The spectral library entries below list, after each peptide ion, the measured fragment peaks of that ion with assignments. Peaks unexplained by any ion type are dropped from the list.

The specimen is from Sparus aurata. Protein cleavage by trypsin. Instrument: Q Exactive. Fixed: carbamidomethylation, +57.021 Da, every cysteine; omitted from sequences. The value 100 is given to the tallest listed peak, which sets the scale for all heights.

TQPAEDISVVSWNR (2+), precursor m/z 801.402
-----
mz=141.101 int=20 int(PA-28)
mz=169.096 int=26 int(PA)
mz=175.118 int=12 y1
mz=187.107 int=4 int(SV)
mz=201.122 int=4 int(IS)
mz=202.117 int=6 a2
mz=212.102 int=7 b2-18
mz=213.085 int=4 b2-17
mz=230.112 int=50 b2
mz=289.160 int=4 y2
mz=298.138 int=19 int(PAE)
mz=413.164 int=44 int(PAED)
mz=475.239 int=7 y3
mz=526.247 int=14 int(PAEDI)
mz=562.270 int=24 y4
mz=613.280 int=4 int(PAEDIS)
mz=661.338 int=28 y5
mz=686.843 int=31 y12^2+
mz=741.865 int=4 y13-18^2+
mz=760.405 int=15 y6
mz=847.436 int=62 y7
mz=960.520 int=30 y8
mz=1075.546 int=27 y9
mz=1204.589 int=30 y10
mz=1275.625 int=17 y11
mz=1372.678 int=100 y12
-----
Reliability: 99%

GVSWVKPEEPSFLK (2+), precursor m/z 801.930
-----
mz=120.080 int=74 imm. F
mz=129.102 int=100 a2
mz=130.086 int=31 y1-17
mz=147.112 int=59 y1
mz=157.096 int=19 b2
mz=159.091 int=68 imm. W
mz=185.091 int=11 int(PS)
mz=226.154 int=13 int(KP)
mz=228.169 int=12 int(VK)
mz=244.128 int=14 b3
mz=246.122 int=11 int(SW-28)
mz=260.195 int=20 y2
mz=274.117 int=22 int(SW)
mz=356.143 int=12 int(PEE)
mz=402.212 int=11 a4
mz=412.196 int=32 b4-18
mz=430.207 int=23 b4
mz=591.347 int=34 y5
mz=723.881 int=10 y12^2+
mz=792.915 int=29 p-18^2+
mz=946.482 int=81 y8
mz=1074.580 int=35 y9
mz=1173.652 int=19 y10
-----
Reliability: 99%

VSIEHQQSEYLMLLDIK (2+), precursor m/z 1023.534
-----
mz=147.112 int=96 y1
mz=169.096 int=23 b2-18
mz=260.195 int=100 y2
mz=342.200 int=31 int(LLD)
mz=375.223 int=45 y3
mz=488.306 int=40 y4
mz=538.296 int=38 a5
mz=566.291 int=40 b5
mz=601.389 int=31 y5
mz=657.819 int=30 b11^2+
mz=694.352 int=42 b6
mz=809.417 int=43 y13^2+
mz=822.408 int=24 b7
mz=1015.024 int=33 p-17^2+
mz=1038.486 int=27 b9
mz=1201.546 int=61 b10
mz=1314.627 int=47 b11
mz=1445.670 int=52 b12
mz=1617.813 int=24 y13
mz=1786.865 int=38 b15
-----
Reliability: 99%

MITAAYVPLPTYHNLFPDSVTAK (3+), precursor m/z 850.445
-----
mz=201.123 int=17 y2-17
mz=217.136 int=100 a2
mz=244.128 int=36 int(TAA)
mz=306.143 int=18 int(AAY)
mz=319.196 int=22 y3
mz=328.167 int=20 b3-18
mz=334.174 int=14 int(AYV)
mz=346.177 int=31 b3
mz=399.204 int=14 b4-18
mz=407.191 int=15 int(TAAY)
mz=488.251 int=16 b5
mz=505.296 int=18 y5
mz=717.375 int=43 y7
mz=726.349 int=12 int(PTYHNL)
mz=795.398 int=71 y14^2+
mz=864.443 int=21 y8
mz=900.467 int=64 y16^2+
mz=950.000 int=18 y17^2+
mz=1091.571 int=21 y10
mz=1228.630 int=21 y11
mz=1589.791 int=28 y14
mz=1799.927 int=24 y16
-----
Reliability: 99%